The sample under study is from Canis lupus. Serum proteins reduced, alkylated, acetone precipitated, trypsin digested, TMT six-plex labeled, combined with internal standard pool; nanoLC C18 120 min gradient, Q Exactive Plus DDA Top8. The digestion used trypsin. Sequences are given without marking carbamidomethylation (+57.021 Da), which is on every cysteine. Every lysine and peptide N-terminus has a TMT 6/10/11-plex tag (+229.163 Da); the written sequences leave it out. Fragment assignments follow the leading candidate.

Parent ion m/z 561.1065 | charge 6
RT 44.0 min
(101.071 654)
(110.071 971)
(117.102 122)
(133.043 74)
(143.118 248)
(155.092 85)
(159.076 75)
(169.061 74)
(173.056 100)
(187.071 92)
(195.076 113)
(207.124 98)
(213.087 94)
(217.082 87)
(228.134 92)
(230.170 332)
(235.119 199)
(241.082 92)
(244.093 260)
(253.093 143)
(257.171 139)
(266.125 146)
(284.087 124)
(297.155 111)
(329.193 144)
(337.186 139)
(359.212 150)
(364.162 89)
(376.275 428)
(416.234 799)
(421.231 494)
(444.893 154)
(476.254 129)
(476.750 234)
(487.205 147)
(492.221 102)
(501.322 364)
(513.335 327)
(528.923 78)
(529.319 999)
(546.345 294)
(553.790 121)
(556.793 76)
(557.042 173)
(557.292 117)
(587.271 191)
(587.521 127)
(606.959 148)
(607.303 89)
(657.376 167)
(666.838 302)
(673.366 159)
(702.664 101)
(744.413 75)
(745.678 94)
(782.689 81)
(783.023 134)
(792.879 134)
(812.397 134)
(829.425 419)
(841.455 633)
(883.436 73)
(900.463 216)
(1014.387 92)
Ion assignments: 376.275 [y1 +K]; 513.335 [y2 +H]; 257.171 [y2^2]; 673.366 [y3 +C]; 337.186 [y3^2]; 841.455 [y5 +PA]; 421.231 [y5^2]; 553.790 [y7^2 +HQ]; 666.838 [y9^2 +PE]; 444.893 [y9^3]; 792.879 [y11^2 +HD]; 528.923 [y11^3]; 606.959 [y13^3 +PH]; 702.664 [y16^3 +TDA]; 745.678 [y17^3 +E]; 359.212 [b1 +E]; 416.234 [b2 +G]; 529.319 [b3 +L]; 657.376 [b4 +Q]; 829.425 [b6 +GD]; 900.463 [b7 +A]; 476.750 [y6-NH3^2]; 812.397 [b6-NH3]; 883.436 [b7-NH3]; 501.322 [a3]; 159.076 [int DA-CO]; 173.056 [int GD]; 187.071 [int DA]; 207.124 [int PH-CO]; 213.087 [int DP]; 217.082 [int TD]; 228.134 [int VQ]; 235.119 [int PH]; 244.093 [int GDA]; 253.093 [int HD]; 266.125 [int HQ]; 297.155 [int QPA]; 364.162 [int PEH]; 487.205 [int PHHD]; 492.221 [int PEHQ]; 101.071 [imm Q]; 110.071 [imm H]; 133.043 [imm C(cam)]; 230.170 [intact tag]
Plausible peptides:
1) EGLQGDAVQETDAPHHDPEHQPACHK (confident, 99%)
PTMs: only the fixed ones
Error: +0.2 ppm
Share of listed intensity explained: 81%
Cleavages seen: 16 of 25
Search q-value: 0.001
Cleavage: one end was not made by the enzyme